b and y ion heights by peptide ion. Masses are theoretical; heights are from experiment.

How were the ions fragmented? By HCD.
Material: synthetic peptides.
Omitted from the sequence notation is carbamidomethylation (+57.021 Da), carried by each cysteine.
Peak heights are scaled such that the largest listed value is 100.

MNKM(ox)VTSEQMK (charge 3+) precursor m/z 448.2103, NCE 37
147.113 100 y1
278.153 40 y2
374.186 14 b3
406.212 13 y3
535.254 10 y4
622.286 55 y5
723.334 26 y6
822.403 11 y7

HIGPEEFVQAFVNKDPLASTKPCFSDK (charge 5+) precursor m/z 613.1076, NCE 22
147.113 4 y1
251.150 4 b2
267.637 3 b5^2+
308.172 5 b3
332.158 6 b6^2+
405.693 18 b7^2+
450.896 13 y12^3+
455.227 22 b8^2+
519.256 9 b9^2+
534.267 12 b5
535.253 20 y9^2+
554.775 16 b10^2+
569.951 12 y15^3+
570.771 52 y10^2+
602.973 20 y16^3+
603.637 29 b16^3+
627.313 10 y11^2+
628.309 4 b11^2+
651.996 56 y17^3+
663.310 49 b6
675.675 60 y18^3+
675.840 21 y12^2+
718.361 100 y19^3+
751.384 31 y20^3+
753.324 7 y6
800.407 15 y21^3+
810.378 52 b7
843.421 7 y22^3+
854.422 4 y15^2+
856.426 23 b15^2+
904.952 3 b16^2+
909.446 14 b8
1108.542 3 b10

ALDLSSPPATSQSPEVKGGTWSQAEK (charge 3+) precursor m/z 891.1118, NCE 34
147.113 38 y1
185.128 7 b2
276.155 21 y2
300.155 30 b3
347.193 42 y3
475.251 11 y4
562.283 40 y5
684.356 19 b7
708.859 38 y13^2+
748.362 23 y6
752.376 15 y14^2+
781.409 14 b8
816.405 11 y15^2+
849.410 13 y7
859.921 67 y16^2+
906.432 33 y8
910.445 19 y17^2+
963.453 100 y9
994.490 91 y19^2+
1091.548 52 y10
1190.616 19 y11
1416.712 88 y13
1503.744 39 y14
1718.834 12 y16

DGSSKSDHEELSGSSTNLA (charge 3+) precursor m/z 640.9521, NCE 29
173.056 14 b2
203.139 34 y2
407.670 8 b8^2+
472.191 13 b9^2+
536.713 27 b10^2+
593.255 29 b11^2+
636.771 18 b12^2+
665.281 36 b13^2+
708.797 54 b14^2+
752.313 27 b15^2+
802.837 24 b16^2+
859.859 100 b17^2+
1185.502 11 b11

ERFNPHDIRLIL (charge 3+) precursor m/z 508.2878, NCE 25
132.102 30 y1
391.191 51 b6^2+
448.704 72 b7^2+
488.801 43 y8^2+
514.371 9 y4
547.262 55 b4
583.297 13 b9^2+
627.455 31 y5
639.839 10 b10^2+
696.381 48 b11^2+
742.482 100 y6
879.541 15 y7

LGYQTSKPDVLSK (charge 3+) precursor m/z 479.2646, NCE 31
147.113 35 y1
171.113 26 b2
234.145 27 y2
329.692 10 y6^2+
462.235 12 b4
487.779 22 y9^2+
551.809 14 y10^2+
633.340 23 y11^2+
658.377 32 y6
661.851 100 y12^2+
974.552 19 y9

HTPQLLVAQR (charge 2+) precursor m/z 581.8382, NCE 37
175.119 16 y1
239.114 51 b2
303.178 2 y2
374.215 6 y3
462.785 2 y8^2+
464.225 1 b4
473.283 7 y4
586.367 11 y5
699.451 14 y6
827.510 9 y7
924.562 100 y8
1025.610 8 y9

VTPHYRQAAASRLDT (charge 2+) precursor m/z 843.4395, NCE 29
201.123 2 b2
591.310 1 y5
626.326 3 y11^2+
669.855 9 b12^2+
726.397 4 b13^2+
743.381 9 y13^2+
754.399 2 b6
783.910 100 b14^2+
793.905 2 y14^2+
804.421 2 y8
932.480 3 y9
1095.569 1 b10

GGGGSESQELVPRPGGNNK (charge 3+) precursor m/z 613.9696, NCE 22
147.113 10 y1
229.093 21 b4
316.125 20 b5
420.228 72 y8^2+
445.168 10 b6
469.762 53 y9^2+
489.242 9 y5
526.304 13 y10^2+
586.294 18 y6
590.825 27 y11^2+
654.855 19 y12^2+
698.371 100 y13^2+
762.892 82 y14^2+
806.408 44 y15^2+
834.919 28 y16^2+
863.429 15 y17^2+

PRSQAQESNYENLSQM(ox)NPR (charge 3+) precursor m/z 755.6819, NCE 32
175.119 7 y1
254.161 10 b2
270.648 2 b5^2+
272.172 35 y2
334.677 8 b6^2+
341.193 2 b3
374.674 7 y6^2+
386.215 18 y3
399.199 9 b7^2+
431.216 7 y7^2+
442.715 6 b8^2+
469.252 20 b4
499.736 25 b9^2+
533.250 23 y4
540.289 19 b5
581.268 27 b10^2+
645.789 19 b11^2+
661.309 31 y5
668.347 30 b6
702.811 26 b12^2+
748.341 100 y6
759.353 16 b13^2+
797.390 34 b7
861.425 20 y7
884.422 16 b8
975.468 43 y8
998.465 49 b9
1104.510 21 y9
1161.528 11 b10
1267.574 8 y10
1290.571 12 b11
1404.614 10 b12

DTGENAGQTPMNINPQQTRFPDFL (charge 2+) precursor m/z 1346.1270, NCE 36
217.082 7 b2
274.103 4 b3
279.170 9 y2
394.197 1 y3
403.146 13 b4
491.250 29 y4
517.189 16 b5
588.226 52 b6
638.318 15 y5
645.247 18 b7
773.306 15 b8
794.420 30 y6
874.354 35 b9
895.467 42 y7
909.454 8 y15^2+
959.978 3 y16^2+
1023.526 20 y8
1102.447 2 b11
1151.584 6 y9
1248.637 100 y10
1329.574 4 b13
1362.680 45 y11
1475.764 7 y12
1589.807 2 y13

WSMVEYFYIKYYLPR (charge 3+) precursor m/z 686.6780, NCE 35
175.119 71 y1
272.172 41 y2
274.119 20 b2
356.195 4 y5^2+
385.256 21 y3
405.159 4 b3
420.242 11 y6^2+
476.784 6 y7^2+
548.319 44 y4
558.316 7 y8^2+
631.850 14 y9^2+
711.382 100 y5
713.382 23 y10^2+
777.903 24 y11^2+
827.437 22 y12^2+
839.477 83 y6
892.958 9 y13^2+
936.474 11 y14^2+
952.561 52 y7
1115.625 59 y8
1262.693 35 y9
1425.757 19 y10
1554.799 17 y11
1653.868 4 y12

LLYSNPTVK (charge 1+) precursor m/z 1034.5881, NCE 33
147.113 3 y1
227.175 17 b2
246.181 11 y2
347.229 6 y3
390.239 9 b3
444.282 100 y4
477.271 4 b4
558.325 15 y5
591.314 7 b5
645.357 16 y6
688.366 2 b6
789.414 2 b7
808.420 14 y7
888.483 3 b8
921.504 3 y8

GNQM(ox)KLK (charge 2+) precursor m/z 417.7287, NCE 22
147.113 71 y1
172.072 25 b2
260.197 30 y2
288.134 1 b5^2+
300.130 11 b3
332.197 20 y5^2+
388.292 9 y3
389.218 100 y6^2+
447.166 11 b4
535.327 23 y4
575.261 9 b5
663.386 40 y5
688.345 43 b6
777.429 8 y6